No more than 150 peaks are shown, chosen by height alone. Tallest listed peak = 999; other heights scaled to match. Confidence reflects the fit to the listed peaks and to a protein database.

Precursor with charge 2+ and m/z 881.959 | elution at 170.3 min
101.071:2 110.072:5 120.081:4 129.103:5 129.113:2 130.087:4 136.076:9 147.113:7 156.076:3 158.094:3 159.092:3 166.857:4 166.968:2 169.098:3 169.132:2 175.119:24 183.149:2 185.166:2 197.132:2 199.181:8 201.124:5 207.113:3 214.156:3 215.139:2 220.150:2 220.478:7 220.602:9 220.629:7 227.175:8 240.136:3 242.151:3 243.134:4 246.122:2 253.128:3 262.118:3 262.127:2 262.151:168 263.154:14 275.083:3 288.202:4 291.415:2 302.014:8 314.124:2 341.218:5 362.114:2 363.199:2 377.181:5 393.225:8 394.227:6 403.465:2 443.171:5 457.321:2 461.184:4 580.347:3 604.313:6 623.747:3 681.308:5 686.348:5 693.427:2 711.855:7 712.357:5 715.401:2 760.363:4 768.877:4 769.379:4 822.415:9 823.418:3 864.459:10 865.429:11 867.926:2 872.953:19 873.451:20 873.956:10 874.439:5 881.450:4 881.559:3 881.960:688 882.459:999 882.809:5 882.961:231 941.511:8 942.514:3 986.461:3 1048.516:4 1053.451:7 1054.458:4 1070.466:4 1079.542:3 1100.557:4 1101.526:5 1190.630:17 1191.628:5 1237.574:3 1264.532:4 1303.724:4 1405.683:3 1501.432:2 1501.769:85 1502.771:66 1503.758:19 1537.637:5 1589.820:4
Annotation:
ion	m/z
y1 +R	175.119
y2 +S	262.151
y3 +D	377.181
y7	822.415
y13^2	711.855
y14^2 +N	768.877
b2 +IL	227.175
b3 +N	341.218
b6 +PAA	580.347
b7 +I	693.427
b9 +PE[Cation:Na]	941.511
b14	1501.769
y1-NH3	158.094
y11-NH3	1237.574
y13-NH3	1405.683
y14-NH3^2	760.363
a2	199.181
p-H2O^2	872.953
p^2	881.960
int(PA)	169.098
int(PAA)	240.136
imm. Q	101.071
imm. F	120.081
imm. R	129.113
y2 13C	263.154
y13^2 13C	712.357
y14^2 13C	769.379
y7 13C	823.418
p-H2O^2 13C	873.451
p-H2O^2 13C2	873.956
p^2 13C	882.459
p^2 13C2	882.961
b9 13C	942.514
b14 13C	1502.771
First choice: ILNPAAIPEGQFIDSR, carrying a sodium ion in place of a proton (+21.982 Da) at an undetermined site
Estimated confidence: 0.90
Next best: none found
Species: Homo sapiens

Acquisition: This one is from Homo sapiens. Digestion was done with trypsin. Precursor fragmentation: HCD.